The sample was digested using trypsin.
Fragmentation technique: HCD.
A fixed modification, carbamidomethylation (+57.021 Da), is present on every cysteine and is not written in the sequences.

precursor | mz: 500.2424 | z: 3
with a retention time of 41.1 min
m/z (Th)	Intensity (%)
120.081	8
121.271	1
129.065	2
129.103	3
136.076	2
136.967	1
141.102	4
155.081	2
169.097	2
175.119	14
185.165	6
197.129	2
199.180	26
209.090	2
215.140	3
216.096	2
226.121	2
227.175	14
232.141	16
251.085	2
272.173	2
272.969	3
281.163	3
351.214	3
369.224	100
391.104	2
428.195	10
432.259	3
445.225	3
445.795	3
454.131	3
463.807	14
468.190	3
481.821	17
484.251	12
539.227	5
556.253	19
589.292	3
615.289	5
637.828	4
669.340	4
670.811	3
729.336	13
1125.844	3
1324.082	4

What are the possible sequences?
#1 PAGMAQLTNMDPPR - 99%

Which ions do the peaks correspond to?
369.224 [y3] | 556.253 [b6] | 175.119 [y1] | 729.336 [y6] | 484.251 [y4] | 428.195 [b5] | 539.227 [b6-NH3] | 615.289 [y5] | 141.102 [a2] | 669.340 [b7] | 215.140 [internal LT] | 351.214 [y3-H2O] | 169.097 [b2] | 197.129 [internal LT-H2O] | 272.173 [y2] | 226.121 [b3] | 216.096 [internal TN] | 129.065 [internal AG]

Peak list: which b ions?
b2, b3, b5, b6 and b7.

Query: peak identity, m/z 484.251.
The ion y4 gives the peak at m/z 484.251; it corresponds to the last 4 residues (DPPR), charge 1+.